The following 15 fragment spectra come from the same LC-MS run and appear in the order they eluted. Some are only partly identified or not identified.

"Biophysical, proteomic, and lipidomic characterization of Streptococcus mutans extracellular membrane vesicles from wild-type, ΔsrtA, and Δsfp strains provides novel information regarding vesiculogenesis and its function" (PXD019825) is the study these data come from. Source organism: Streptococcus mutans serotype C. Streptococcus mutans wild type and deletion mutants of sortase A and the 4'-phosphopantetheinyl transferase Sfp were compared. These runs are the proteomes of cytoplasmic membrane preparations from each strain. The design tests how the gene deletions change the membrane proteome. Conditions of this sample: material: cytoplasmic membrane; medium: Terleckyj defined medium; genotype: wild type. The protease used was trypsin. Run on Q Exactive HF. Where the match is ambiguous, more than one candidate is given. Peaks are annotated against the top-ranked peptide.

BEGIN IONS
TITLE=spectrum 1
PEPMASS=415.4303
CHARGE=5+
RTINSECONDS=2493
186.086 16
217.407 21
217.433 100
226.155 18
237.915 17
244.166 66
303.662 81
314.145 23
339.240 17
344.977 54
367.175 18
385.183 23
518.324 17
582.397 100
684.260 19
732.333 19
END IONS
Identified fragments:
244.166,y2
582.397,y5
186.086,b2
314.145,b3
385.183,b4
226.155,y2-H2O
367.175,b4-H2O
339.240,internal PLK
Likeliest peptide: ANQAYVDLHGTAHLPLKPK, probability 90%
Monoisotopic mass: 2072.1167 Da
Bond coverage: 5 of 18
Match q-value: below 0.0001
From protein: carbonic anhydrase (IGS65_006230, A0AAX1K1F6)
Position in protein: 10-28
Species: Streptococcus mutans

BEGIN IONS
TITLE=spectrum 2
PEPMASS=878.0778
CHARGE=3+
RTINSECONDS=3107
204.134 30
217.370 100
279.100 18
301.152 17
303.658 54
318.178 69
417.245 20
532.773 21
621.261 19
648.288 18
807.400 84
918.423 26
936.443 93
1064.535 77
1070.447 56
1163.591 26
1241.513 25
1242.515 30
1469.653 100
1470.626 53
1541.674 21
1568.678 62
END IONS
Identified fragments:
204.134,y2
318.178,y3
417.245,y4
807.400,y8
936.443,y9
1064.535,y10
532.773,y10(2+)
1163.591,y11
279.100,b2
1070.447,b9
1241.513,b11
621.261,b11(2+)
1568.678,b14
301.152,y3-NH3
918.423,y9-H2O
1242.515,b11 iso1
Likeliest peptide: YDSTQGRFDGNVEVKEGGFEVNGK, probability 90%
Monoisotopic mass: 2631.2201 Da
Bond coverage: 10 of 23
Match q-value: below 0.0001
From protein: Glyceraldehyde-3-phosphate dehydrogenase (gapC, Q8DVV3)
Position in protein: 47-70
Species: Streptococcus mutans

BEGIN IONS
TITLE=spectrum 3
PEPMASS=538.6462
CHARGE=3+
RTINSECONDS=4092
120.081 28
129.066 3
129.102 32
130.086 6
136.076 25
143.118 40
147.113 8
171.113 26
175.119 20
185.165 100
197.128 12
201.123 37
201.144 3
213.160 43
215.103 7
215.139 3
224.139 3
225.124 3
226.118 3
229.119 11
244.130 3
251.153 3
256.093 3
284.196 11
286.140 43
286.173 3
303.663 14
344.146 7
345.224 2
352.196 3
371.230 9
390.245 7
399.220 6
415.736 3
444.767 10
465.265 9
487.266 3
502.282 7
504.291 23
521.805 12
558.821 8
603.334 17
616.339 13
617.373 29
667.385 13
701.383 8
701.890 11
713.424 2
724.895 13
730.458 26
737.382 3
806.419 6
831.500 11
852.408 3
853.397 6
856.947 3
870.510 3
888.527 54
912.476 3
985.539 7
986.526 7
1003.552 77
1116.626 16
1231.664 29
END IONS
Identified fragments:
175.119,y1
390.245,y3
504.291,y4
617.373,y5
730.458,y6
831.500,y7
888.527,y8
444.767,y8(2+)
1003.552,y9
502.282,y9(2+)
1116.626,y10
558.821,y10(2+)
1231.664,y11
616.339,y11(2+)
701.383,y13(2+)
213.160,b2
284.196,b3
487.266,y4-NH3
244.130,y4-NH3(2+)
713.424,y6-NH3
870.510,y8-H2O
985.539,y9-H2O
986.526,y9-NH3
185.165,a2
143.118,internal VA-CO
171.113,internal VA
197.128,internal TL-H2O
201.123,internal DI-CO
215.103,internal VD
215.139,internal TL
229.119,internal DI
286.140,internal AVD
344.146,internal DID
701.890,y13(2+) iso1
Likeliest peptide: LVAVDIDGTLLNSKR, probability 99%
Monoisotopic mass: 1612.9148 Da
Bond coverage: 12 of 14
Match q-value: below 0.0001
From protein: Sugar-phosphatase (yidA, A0AAX1K5X3)
Position in protein: 5-19
Species: Streptococcus mutans

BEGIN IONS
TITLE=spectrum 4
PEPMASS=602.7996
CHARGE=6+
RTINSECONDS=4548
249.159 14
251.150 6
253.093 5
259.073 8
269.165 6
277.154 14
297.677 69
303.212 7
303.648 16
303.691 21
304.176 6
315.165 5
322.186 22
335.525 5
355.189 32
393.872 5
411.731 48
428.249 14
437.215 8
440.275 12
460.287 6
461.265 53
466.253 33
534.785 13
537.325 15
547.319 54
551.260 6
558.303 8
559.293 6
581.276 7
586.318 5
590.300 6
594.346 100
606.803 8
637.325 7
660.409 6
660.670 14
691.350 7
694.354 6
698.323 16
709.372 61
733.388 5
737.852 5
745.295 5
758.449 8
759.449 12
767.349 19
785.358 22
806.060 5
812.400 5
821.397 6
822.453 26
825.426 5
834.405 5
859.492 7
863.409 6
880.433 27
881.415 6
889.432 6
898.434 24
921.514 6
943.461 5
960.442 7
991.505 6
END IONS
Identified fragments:
303.212,y2
440.275,y3
537.325,y4
269.165,y4(2+)
594.346,y5
297.677,y5(2+)
709.372,y6
355.189,y6(2+)
822.453,y7
411.731,y7(2+)
921.514,y8
461.265,y8(2+)
322.186,b3
437.215,b4
551.260,b5
698.323,b6
785.358,b7
898.434,b8
606.803,b11(2+)
304.176,b3-H2O
767.349,b7-H2O
880.433,b8-H2O
881.415,b8-NH3
251.150,internal LH
253.093,internal HD
315.165,internal KEG
428.249,internal IKEG
Likeliest peptide: ALHDNFSIKEGLM[Oxidation]TTIHAYTGDQMVLDGPHRK, probability 45%; or ALHDNFSIKEGLMTTIHAYTGDQM[Oxidation]VLDGPHRK, probability 45%
From protein: Glyceraldehyde-3-phosphate dehydrogenase (gapC, Q8DVV3)
Position in protein: 164-195
Species: Streptococcus mutans

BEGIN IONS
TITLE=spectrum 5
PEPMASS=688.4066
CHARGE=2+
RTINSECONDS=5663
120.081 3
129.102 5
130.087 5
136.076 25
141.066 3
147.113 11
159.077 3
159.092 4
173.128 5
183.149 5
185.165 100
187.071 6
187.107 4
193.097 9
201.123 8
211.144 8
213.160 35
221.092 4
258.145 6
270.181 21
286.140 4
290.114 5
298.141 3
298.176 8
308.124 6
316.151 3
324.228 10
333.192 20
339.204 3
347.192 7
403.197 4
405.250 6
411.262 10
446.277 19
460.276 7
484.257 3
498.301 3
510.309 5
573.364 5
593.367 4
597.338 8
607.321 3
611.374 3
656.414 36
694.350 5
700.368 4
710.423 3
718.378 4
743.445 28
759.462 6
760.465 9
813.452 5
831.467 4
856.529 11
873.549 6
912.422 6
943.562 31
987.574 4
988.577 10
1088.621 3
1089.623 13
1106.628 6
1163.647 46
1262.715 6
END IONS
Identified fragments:
147.113,y1
333.192,y2
446.277,y3
656.414,y5
743.445,y6
856.529,y7
943.562,y8
1106.628,y9
1163.647,y10
1262.715,y11
213.160,b2
270.181,b3
129.102,y1-H2O
130.087,y1-NH3
1088.621,y9-H2O
185.165,a2
173.128,internal SI-CO
183.149,internal PI-CO
193.097,internal GY-CO
201.123,internal SI
211.144,internal PI
221.092,internal GY
290.114,internal GYS-H2O
298.176,internal ISP
308.124,internal GYS
324.228,internal PIL
411.262,internal ISPI
510.309,internal PILW
136.076,imm Y
159.092,imm W
Likeliest peptide: IVGYSISPILWK, probability 90%
Monoisotopic mass: 1374.7911 Da
Bond coverage: 10 of 11
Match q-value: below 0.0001
From protein: DNA topoisomerase 1 (topA, A0AAX1K4Q7)
Position in protein: 163-174
Species: Streptococcus mutans

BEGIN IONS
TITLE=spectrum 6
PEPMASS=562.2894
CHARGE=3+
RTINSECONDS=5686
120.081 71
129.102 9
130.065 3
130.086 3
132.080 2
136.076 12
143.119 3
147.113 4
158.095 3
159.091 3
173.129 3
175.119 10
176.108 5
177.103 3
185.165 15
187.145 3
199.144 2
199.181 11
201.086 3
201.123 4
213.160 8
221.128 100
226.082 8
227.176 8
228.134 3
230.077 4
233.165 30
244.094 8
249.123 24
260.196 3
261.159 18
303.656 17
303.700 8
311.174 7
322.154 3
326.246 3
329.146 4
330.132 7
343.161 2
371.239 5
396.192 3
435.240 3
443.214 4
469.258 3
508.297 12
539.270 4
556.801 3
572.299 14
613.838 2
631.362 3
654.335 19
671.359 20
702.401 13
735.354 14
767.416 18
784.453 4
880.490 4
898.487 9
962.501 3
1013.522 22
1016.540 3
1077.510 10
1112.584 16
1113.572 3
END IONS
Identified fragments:
175.119,y1
322.154,y2
435.240,y3
572.299,y4
735.354,y5
962.501,y7
1077.510,y8
539.270,y8(2+)
249.123,b2
396.192,b3
1113.572,b9
158.095,y1-NH3
371.239,y3-CH4SO
508.297,y4-CH4SO
671.359,y5-CH4SO
784.453,y6-CH4SO
898.487,y7-CH4SO
1013.522,y8-CH4SO
1112.584,y9-CH4SO
221.128,a2
185.165,internal LV-CO
213.160,internal LV
228.134,internal NL
230.077,internal DN
233.165,internal FL-CO
261.159,internal FL
329.146,internal VDN
343.161,internal DNL
120.081,imm F
136.076,imm Y
Likeliest peptide: TFFLVDNLYHLM[Oxidation]R, probability 99%
Monoisotopic mass: 1683.8443 Da
Bond coverage: 9 of 12
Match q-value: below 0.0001
From protein: DegV family protein (IGS65_008460, A0AAX1K1S5)
Position in protein: 161-173
Species: Streptococcus mutans

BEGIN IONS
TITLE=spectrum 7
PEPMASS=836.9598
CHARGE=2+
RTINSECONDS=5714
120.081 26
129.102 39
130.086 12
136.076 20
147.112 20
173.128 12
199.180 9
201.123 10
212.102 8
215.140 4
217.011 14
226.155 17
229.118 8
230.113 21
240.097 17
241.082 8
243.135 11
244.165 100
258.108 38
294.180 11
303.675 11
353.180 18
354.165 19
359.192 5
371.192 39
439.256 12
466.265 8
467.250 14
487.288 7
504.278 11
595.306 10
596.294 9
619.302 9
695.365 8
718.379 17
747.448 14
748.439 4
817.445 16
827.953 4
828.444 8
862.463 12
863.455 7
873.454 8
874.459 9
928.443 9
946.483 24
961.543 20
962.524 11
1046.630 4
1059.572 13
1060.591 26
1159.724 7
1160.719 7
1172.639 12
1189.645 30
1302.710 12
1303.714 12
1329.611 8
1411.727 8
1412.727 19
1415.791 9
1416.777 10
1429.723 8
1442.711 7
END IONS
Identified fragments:
147.112,y1
244.165,y2
359.192,y3
487.288,y4
747.448,y6
862.463,y7
961.543,y8
1060.591,y9
1189.645,y10
1302.710,y11
1415.791,y12
258.108,b2
371.192,b3
129.102,y1-H2O
130.086,y1-NH3
226.155,y2-H2O
240.097,b2-H2O
241.082,b2-NH3
353.180,b3-H2O
354.165,b3-NH3
466.265,b4-H2O
467.250,b4-NH3
595.306,b5-H2O
596.294,b5-NH3
695.365,b6-NH3
1411.727,b12-H2O
1412.727,b12-NH3
230.113,a2
827.953,prec-H2O(2+)
828.444,prec-NH3(2+)
201.123,internal EV-CO
215.140,internal EL-CO
229.118,internal EV
243.135,internal EL
504.278,internal DFLK
120.081,imm F
1303.714,y11 iso1
Likeliest peptide: QELIEVVDFLKDPK, probability 99%
Monoisotopic mass: 1671.9083 Da
Bond coverage: 11 of 13
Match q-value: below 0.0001
From protein: ATP-dependent zinc metalloprotease FtsH (ftsH, A0AAX1K1F0)
Position in protein: 196-209
Species: Streptococcus mutans

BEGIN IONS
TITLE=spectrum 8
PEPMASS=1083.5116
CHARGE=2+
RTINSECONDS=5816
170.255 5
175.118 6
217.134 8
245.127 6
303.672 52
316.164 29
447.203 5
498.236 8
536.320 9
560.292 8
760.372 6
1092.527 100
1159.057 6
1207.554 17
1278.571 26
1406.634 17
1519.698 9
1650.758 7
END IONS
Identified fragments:
175.118,y1
536.320,y4
1092.527,y10
1207.554,y11
1278.571,y12
1406.634,y13
1650.758,y15
760.372,b7
498.236,b5-H2O
217.134,internal PF-CO
245.127,internal PF
316.164,internal APF
447.203,internal PFAM
560.292,internal PFAML
Likeliest peptide: EAPFAMLQADPASGEDYVVR, probability 90%
Monoisotopic mass: 2165.0099 Da
Bond coverage: 7 of 19
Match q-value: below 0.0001
From protein: ATP-dependent helicase/nuclease subunit A (addA, Q8DT76)
Position in protein: 1123-1142
Species: Streptococcus mutans

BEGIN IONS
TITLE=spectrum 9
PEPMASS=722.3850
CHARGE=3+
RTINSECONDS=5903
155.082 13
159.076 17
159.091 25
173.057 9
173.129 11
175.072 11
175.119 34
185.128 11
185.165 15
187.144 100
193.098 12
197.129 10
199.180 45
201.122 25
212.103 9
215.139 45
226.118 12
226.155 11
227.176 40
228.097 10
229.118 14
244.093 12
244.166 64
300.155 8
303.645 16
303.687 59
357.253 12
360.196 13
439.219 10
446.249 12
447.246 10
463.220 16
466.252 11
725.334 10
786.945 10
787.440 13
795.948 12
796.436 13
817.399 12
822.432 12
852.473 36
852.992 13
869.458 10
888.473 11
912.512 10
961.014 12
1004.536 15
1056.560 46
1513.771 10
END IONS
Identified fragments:
244.166,y2
357.253,y3
795.948,y13(2+)
159.076,b2
226.155,y2-H2O
786.945,y13-H2O(2+)
787.440,y13-NH3(2+)
228.097,b3-H2O
Likeliest peptide: ASSSEIEELKDQLLQHLPK, probability 90%
Monoisotopic mass: 2164.1376 Da
Bond coverage: 4 of 18
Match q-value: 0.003
From protein: HIT family protein (IGS65_006130, A0AAX1K1B9)
Position in protein: 130-148
Species: Streptococcus mutans

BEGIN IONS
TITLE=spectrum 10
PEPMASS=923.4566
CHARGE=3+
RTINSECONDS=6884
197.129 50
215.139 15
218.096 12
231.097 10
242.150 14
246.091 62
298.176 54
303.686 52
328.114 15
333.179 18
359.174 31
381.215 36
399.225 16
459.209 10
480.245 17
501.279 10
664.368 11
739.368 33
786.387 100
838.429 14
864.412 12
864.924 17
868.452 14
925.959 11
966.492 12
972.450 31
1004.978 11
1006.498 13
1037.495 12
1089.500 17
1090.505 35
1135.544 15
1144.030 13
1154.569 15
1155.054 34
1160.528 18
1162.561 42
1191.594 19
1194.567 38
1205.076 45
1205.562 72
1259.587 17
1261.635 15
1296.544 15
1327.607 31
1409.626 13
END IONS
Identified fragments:
333.179,y3
480.245,y4
664.368,y6
864.412,y16(2+)
972.450,y18(2+)
1144.030,y21(2+)
1194.567,y22(2+)
1006.498,y10-CH4SO
1135.544,y21-NH3(2+)
1162.561,y22-CH4SO(2+)
Likeliest peptide: AIPVTTIETDLDTAKEM[Oxidation]GAMALFGEK, probability 65%; or AIPVTTIETDLDTAKEMGAM[Oxidation]ALFGEK, probability 25%
From protein: Alanine--tRNA ligase (alaS, Q8CWY0)
Position in protein: 626-651
Species: Streptococcus mutans

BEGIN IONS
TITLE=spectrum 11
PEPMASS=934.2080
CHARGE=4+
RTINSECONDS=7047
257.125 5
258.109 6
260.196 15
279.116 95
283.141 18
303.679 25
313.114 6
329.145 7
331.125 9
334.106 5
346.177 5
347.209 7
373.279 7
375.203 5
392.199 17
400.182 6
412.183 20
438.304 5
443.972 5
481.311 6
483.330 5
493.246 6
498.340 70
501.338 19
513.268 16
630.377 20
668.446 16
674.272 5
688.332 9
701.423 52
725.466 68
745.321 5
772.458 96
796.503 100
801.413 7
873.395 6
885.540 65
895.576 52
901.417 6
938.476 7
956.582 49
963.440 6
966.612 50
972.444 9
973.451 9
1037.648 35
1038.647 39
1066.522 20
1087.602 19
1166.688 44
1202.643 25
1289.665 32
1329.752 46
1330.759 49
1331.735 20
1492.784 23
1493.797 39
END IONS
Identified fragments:
260.196,y2
373.279,y3
501.338,y4
630.377,y5
701.423,y6
772.458,y7
885.540,y8
956.582,y9
1087.602,y10
1202.643,y11
1289.665,y12
279.116,b2
392.199,b3
483.330,y4-H2O
283.141,internal PNA
313.114,internal QSD-H2O
329.145,internal AEQ
331.125,internal QSD
334.106,internal SDM
400.182,internal AAEQ
412.183,internal PNAE
688.332,internal PNAEYL
Likeliest peptide: FMLPNAEYLIHQPM[Oxidation]GGTGGGTQQSDMAIAAEQLLK, probability 90%
Monoisotopic mass: 3732.7950 Da
Bond coverage: 13 of 34
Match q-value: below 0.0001
From protein: ATP-dependent Clp protease proteolytic subunit (clpP, Q8DST7)
Position in protein: 111-145
Species: Streptococcus mutans
Probably mixed in: GVAFYYEAAVAGGIPILR [z=2] - b4 375.203, y4 498.340, y6 668.446, y7 725.466, y8 796.503, y9 895.576, y10 966.612, b9 972.444, y11 1037.648, y12 1166.688, y13 1329.752

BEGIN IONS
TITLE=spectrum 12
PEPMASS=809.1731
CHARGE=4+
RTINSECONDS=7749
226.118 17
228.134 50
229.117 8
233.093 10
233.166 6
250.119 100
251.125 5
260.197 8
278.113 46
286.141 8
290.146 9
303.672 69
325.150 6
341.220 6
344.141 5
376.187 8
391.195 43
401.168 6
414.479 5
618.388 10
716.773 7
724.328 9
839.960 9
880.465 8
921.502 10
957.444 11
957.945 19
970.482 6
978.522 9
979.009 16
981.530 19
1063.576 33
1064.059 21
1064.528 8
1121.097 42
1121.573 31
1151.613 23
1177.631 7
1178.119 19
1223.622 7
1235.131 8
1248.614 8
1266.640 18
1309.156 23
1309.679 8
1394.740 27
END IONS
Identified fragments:
260.197,y2
618.388,y5
880.465,y7
981.530,y8
1151.613,y10
1266.640,y11
1394.740,y12
978.522,y17(2+)
1063.576,y19(2+)
1121.097,y20(2+)
1177.631,y21(2+)
1235.131,y22(2+)
278.113,b2
391.195,b3
250.119,a2
228.134,internal LN
229.117,internal DI
286.141,internal IDG
341.220,internal LNL
376.187,internal LFD
401.168,internal DIDG
Likeliest peptide: NYLNLFDIDGLDYGLIKDGITFDKTEIK, probability 99%
Monoisotopic mass: 3232.6544 Da
Bond coverage: 14 of 27
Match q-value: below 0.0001
From protein: Alpha-1,4 glucan phosphorylase (glgP, A0AAX1K2T9)
Position in protein: 193-220
Species: Streptococcus mutans

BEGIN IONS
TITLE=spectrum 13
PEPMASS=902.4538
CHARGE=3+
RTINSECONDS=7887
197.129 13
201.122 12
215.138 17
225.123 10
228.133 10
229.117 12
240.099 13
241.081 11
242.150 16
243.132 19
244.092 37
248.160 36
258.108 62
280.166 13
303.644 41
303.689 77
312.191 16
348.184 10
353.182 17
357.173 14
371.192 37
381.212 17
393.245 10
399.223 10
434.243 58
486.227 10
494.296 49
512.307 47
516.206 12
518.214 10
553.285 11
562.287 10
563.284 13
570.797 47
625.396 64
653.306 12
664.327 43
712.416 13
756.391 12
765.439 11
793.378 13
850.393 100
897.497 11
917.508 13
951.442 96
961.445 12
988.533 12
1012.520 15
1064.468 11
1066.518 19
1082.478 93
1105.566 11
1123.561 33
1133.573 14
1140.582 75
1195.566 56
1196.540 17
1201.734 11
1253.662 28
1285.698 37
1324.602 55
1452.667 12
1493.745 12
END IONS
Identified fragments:
248.160,y2
434.243,y3
563.284,y4
664.327,y5
793.378,y6
850.393,y7
951.442,y8
1082.478,y9
1195.566,y10
1324.602,y11
1452.667,y12
312.191,b3
399.223,b4
512.307,b5
625.396,b6
712.416,b7
897.497,b9
1140.582,b11
1253.662,b12
1064.468,y9-H2O
381.212,b4-H2O
494.296,b5-H2O
765.439,b8-H2O
1123.561,b11-NH3
1493.745,b14-NH3
201.122,internal LS
215.138,internal EL-CO
225.123,internal EL-H2O
240.099,internal QE-H2O
242.150,internal LQ
243.132,internal EL
244.092,internal NE
258.108,internal QE
353.182,internal ELQ-H2O
357.173,internal NEL
371.192,internal ELQ
Likeliest peptide: TPLSIISANNELQELMTGETEWTK, probability 99%
Monoisotopic mass: 2704.3266 Da
Bond coverage: 18 of 23
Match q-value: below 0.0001
From protein: histidine kinase (IGS65_003555, A0AAX1K4I9)
Position in protein: 209-232
Species: Streptococcus mutans

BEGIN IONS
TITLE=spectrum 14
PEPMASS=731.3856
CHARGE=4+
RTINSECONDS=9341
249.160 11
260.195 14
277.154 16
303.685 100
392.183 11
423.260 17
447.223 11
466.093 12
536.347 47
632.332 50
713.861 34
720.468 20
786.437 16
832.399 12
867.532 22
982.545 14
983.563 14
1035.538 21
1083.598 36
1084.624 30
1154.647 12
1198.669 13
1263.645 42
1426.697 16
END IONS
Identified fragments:
260.195,y2
423.260,y3
536.347,y4
720.468,y6
867.532,y7
982.545,y8
1083.598,y9
1154.647,y10
1035.538,b9
1263.645,b11
632.332,b11(2+)
1426.697,b12
713.861,b12(2+)
249.160,internal YL-CO
277.154,internal YL
447.223,internal DFAI
Likeliest peptide: IKVDHLDDVLDYLNDATDFAILYLK, probability 90%
Monoisotopic mass: 2921.5062 Da
Bond coverage: 11 of 24
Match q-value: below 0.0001
From protein: DinB-like domain-containing protein (SMU_1615c, Q8DSY9)
Position in protein: 100-124
Species: Streptococcus mutans

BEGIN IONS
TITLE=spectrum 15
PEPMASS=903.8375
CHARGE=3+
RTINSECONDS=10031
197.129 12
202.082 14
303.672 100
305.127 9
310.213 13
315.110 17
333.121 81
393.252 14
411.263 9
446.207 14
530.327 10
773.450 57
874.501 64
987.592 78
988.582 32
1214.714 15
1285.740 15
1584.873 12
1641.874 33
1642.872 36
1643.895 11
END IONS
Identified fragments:
530.327,y4
773.450,y7
874.501,y8
987.592,y9
1214.714,y11
1285.740,y12
1584.873,y15
1641.874,y16
202.082,b2
333.121,b3
446.207,b4
315.110,b3-H2O
305.127,a3
197.129,internal PV
310.213,internal IPV
1642.872,y16 iso1
Likeliest peptide: NSMIPVLTLVGPMAANLLTGSVLIER, probability 90%
Monoisotopic mass: 2708.4969 Da
Bond coverage: 11 of 25
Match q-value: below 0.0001
From protein: ABC transporter permease (IGS65_006545, A0AAX1K144)
Position in protein: 224-249
Species: Streptococcus mutans